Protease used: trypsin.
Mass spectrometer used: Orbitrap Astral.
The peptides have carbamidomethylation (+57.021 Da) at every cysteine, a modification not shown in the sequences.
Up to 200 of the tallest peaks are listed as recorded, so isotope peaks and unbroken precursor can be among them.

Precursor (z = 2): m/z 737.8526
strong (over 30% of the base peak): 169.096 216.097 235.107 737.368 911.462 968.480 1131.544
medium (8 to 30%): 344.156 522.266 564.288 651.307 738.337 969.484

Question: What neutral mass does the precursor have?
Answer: 1473.691 Da [(m/z − 1.00728) × 2].

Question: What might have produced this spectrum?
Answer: TNQYGFLESPYR (prob. 99%)

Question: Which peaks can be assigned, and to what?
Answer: 216.097 is b2 | 344.156 is b3 | 522.266 is y4 | 651.307 is y5 | 911.462 is y7 | 968.480 is y8 | 969.484 is y8 isotope | 1131.544 is y9

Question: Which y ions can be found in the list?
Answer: y4, y5, y7, y8 and y9.